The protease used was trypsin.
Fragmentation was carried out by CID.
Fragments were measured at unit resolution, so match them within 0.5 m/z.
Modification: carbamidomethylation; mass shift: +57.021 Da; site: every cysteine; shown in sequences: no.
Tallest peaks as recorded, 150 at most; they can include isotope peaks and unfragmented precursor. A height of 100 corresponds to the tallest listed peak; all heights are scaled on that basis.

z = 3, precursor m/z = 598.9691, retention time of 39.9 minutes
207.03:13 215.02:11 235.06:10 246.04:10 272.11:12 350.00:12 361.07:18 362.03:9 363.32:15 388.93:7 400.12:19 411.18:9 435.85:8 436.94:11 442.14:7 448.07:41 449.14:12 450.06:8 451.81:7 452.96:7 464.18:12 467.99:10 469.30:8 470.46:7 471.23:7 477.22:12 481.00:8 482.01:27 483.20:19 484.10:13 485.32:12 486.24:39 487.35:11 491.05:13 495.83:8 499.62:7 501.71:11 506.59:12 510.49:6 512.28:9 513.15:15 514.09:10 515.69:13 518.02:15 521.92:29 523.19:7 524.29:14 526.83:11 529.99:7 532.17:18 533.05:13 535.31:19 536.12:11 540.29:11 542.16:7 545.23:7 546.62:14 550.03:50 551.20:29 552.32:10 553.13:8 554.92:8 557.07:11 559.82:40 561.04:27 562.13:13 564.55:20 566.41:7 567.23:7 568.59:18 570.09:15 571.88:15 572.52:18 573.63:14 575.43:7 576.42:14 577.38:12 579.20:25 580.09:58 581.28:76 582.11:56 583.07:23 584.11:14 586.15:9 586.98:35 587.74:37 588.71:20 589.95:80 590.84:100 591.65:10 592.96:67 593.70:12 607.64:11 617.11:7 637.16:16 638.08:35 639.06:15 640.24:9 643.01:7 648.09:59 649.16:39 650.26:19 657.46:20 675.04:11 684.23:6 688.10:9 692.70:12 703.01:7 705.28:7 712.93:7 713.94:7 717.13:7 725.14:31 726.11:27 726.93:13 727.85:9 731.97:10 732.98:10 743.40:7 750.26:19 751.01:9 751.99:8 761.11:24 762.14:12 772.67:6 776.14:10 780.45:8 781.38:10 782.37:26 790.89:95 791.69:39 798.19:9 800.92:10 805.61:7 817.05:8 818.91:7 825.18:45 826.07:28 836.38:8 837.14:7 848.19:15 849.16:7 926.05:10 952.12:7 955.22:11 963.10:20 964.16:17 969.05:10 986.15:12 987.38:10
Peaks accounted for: 215.02 b(2)+, 482.01 y(4)+, 579.20 b(10)++, 581.28 y(5)+, 592.96 prec-H2O+++, 607.64 b(11)++, 617.11 y(11)++, 638.08 y(6)+, 639.06 y(6)+ M+1, 648.09 b(12)-H2O++, 692.70 b(13)++, 725.14 y(7)+ or b(6)+, 790.89 y(14)++, 825.18 b(15)++
Best match: ITPHLYTDESGVATYK, very strong
Modifications: none | Neutral mass: 1793.885 Da | Order not fixed by the main ion series: I1-T2, P3-L5, Y6-S10, T14-Y15